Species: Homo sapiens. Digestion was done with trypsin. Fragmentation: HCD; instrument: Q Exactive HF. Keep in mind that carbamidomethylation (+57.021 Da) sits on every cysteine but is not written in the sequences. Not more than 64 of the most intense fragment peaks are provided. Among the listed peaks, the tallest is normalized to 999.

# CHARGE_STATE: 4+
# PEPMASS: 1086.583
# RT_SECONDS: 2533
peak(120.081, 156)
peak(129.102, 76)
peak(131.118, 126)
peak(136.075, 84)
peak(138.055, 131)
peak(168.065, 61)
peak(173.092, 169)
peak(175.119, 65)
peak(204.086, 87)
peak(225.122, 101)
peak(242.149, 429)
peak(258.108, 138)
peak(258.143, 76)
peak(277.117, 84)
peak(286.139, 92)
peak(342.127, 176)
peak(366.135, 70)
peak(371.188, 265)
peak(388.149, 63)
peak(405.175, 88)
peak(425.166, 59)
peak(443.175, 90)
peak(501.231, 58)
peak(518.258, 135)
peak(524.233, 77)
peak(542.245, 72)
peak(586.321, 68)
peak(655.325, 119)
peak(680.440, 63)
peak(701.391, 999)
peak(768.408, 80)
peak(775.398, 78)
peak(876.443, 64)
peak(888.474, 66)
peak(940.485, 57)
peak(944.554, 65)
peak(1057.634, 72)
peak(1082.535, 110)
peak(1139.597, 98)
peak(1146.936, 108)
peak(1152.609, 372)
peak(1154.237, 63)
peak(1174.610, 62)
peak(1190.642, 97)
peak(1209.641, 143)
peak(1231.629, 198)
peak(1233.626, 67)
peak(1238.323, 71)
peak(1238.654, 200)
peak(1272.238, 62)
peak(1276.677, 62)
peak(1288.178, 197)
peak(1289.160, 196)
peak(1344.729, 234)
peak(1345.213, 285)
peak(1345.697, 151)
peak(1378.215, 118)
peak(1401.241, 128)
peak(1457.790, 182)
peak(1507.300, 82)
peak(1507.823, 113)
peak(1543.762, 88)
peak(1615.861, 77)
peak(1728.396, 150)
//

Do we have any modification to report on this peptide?
No.

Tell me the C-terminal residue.
R = arginine.

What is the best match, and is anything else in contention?
IQEFLSGLPEDTVLLLLNAIHFQGFWRNKFDPSLTQR (0.99)

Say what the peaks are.
120.081 immonium F | 175.119 y1 | 225.122 b2-NH3 | 242.149 b2 | 258.108 internal-QE | 258.143 internal-LSG | 277.117 internal-EF | 342.127 internal-PED | 371.188 b3 | 405.175 internal-QEF | 443.175 internal-PEDT | 501.231 b4-NH3 | 518.258 b4 | 542.245 internal-PEDTV | 586.321 y5-H2O | 655.325 internal-PEDTVL | 701.391 y6 | 775.398 b7 | 876.443 y14++ | 888.474 b8 | 940.485 y15++ | 1082.535 y17++ | 1152.609 y29+++ | 1174.610 y19++ | 1231.629 y20++ | 1238.323 y32+++ | 1238.654 y32+++ iso1 | 1288.178 y21++ | 1344.729 y22++ | 1401.241 y23++ | 1457.790 y24++ | 1507.300 y25++ | 1728.396 y29++

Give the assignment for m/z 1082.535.
m/z 1082.535: y17++, the last 17 residues (HFQGFWRNKFDPSLTQR), charge 2+.